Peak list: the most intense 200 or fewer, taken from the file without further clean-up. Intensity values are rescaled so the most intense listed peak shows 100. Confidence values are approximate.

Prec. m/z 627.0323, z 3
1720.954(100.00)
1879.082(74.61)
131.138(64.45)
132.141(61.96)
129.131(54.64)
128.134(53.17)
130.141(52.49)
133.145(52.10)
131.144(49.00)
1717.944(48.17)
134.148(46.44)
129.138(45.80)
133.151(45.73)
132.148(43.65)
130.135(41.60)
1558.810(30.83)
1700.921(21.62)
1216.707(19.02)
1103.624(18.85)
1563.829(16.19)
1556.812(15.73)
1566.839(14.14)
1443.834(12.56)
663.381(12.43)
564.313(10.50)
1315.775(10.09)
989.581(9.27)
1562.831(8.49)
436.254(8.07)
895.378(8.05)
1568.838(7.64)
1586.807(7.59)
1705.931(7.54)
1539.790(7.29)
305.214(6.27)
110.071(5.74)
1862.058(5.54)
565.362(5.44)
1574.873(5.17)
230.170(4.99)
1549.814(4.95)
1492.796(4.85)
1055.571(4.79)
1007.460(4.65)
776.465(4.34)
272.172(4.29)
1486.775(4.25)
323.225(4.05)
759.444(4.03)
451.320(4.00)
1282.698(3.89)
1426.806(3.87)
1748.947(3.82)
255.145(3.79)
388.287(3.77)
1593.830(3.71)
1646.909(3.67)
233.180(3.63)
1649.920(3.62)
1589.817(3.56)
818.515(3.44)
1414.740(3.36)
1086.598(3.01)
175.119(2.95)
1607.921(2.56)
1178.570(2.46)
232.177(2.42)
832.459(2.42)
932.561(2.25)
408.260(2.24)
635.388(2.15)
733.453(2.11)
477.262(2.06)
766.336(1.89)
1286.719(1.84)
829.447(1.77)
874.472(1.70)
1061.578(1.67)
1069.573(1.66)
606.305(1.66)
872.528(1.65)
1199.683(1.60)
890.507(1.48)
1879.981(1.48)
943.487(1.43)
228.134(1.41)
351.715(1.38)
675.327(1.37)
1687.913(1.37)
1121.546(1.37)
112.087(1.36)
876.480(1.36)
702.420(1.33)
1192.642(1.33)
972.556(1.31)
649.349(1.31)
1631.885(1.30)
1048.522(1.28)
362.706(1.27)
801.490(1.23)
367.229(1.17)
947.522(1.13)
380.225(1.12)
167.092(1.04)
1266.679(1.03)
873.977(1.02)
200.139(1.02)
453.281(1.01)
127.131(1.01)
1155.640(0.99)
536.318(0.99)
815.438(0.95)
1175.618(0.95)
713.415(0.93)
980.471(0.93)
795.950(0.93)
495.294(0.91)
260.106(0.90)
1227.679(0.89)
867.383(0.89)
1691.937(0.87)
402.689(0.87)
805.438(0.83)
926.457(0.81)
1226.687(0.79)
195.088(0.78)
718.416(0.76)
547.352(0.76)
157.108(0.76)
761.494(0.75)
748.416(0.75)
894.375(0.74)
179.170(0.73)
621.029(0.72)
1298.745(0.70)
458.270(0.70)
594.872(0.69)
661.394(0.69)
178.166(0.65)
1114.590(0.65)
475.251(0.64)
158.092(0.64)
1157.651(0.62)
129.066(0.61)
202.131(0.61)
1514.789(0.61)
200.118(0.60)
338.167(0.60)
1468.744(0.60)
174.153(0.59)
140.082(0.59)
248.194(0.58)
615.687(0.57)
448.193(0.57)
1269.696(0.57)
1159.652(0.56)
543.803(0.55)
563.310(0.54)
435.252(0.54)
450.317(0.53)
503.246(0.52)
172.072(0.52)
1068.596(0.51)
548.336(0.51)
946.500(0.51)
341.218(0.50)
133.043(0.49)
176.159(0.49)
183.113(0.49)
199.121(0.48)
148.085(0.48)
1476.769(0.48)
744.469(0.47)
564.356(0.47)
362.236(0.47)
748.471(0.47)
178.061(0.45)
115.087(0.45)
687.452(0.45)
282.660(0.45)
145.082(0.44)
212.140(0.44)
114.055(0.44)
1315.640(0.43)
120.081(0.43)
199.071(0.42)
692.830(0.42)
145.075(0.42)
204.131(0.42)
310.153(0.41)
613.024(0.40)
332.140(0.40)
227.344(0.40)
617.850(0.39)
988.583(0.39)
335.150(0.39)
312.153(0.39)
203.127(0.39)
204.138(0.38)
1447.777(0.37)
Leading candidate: [+304.2071]-MQVLNGNGGK[+304.2071]PR (confidence 0.99)
Mods: a TMTpro tag on the N-terminus and a TMTpro tag on K10; Chemical formula: C68[13C]14H141N21[15N]4O22S; Calculated mass: 1878.0755 Da; Error: -0.2 ppm; Matched intensity: 64%; Backbone bonds with an ion: 11 of 11; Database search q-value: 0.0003; Observed mass: 1878.075 Da; Order taken from the database: none
Annotation: 175.12 [y1], 272.17 [y2], 761.49 [y4], 818.52 [y5], 932.56 [y6], 989.58 [y7], 495.29 [y7++], 1103.62 [y8], 1216.71 [y9], 1315.78 [y10], 1443.83 [y11], 436.25 [b1], 564.31 [b2], 663.38 [b3], 776.47 [b4], 890.51 [b5], 947.52 [b6], 1061.58 [b7], 1175.62 [b9], 1607.92 [b10], 157.11 [y1-H2O], 158.09 [y1-NH3], 255.15 [y2-NH3], 687.45 [y3-NH3], 744.47 [y4-NH3], 801.49 [y5-NH3], 458.27 [y6-NH3++], 972.56 [y7-NH3], 1086.60 [y8-NH3], 543.80 [y8-NH3++], 1199.68 [y9-NH3], 1298.75 [y10-NH3], 1426.81 [y11-NH3], 759.44 [b4-NH3], 795.95 [b10-NH3++], 408.26 [a1], 536.32 [a2], 635.39 [a3], 748.47 [a4], 621.03 [precursor-H2O+++], 1879.08 [precursor], 341.22 [int. QVL], 547.35 [int. GGK[+304.2071]], 661.39 [int. NGGK[+304.2071]], 112.09 [imm R-NH3], 305.21 [tag ion], 127.13 [tag reporter], 128.13 [tag reporter], 129.13 [tag reporter], 129.14 [tag reporter], 130.14 [tag reporter], 130.14 [tag reporter], 131.14 [tag reporter], 131.14 [tag reporter], 132.14 [tag reporter], 132.15 [tag reporter], 133.15 [tag reporter], 133.15 [tag reporter], 134.15 [tag reporter]
Probable second peptide in the scan: [+304.2071]-NTEVGNEVPGQK[+304.2071]/3 at m/z 627.35, with 451.32 [y1], 649.35 [b3], 733.45 [y4], 748.42 [b4], 805.44 [b5], 1048.52 [b7]

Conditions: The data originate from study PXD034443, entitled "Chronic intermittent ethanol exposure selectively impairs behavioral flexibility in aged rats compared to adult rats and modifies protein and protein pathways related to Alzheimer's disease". Species: Rattus norvegicus. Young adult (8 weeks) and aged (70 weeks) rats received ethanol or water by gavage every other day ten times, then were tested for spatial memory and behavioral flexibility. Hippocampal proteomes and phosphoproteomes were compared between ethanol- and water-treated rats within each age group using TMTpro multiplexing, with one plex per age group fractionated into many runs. Sample details: material: hippocampus; time: aged (70 weeks old at start); tmt mix: ethanol gavage and water gavage rats; fraction: 18. The protease used was trypsin. Mass spectrometer used: Q Exactive HF.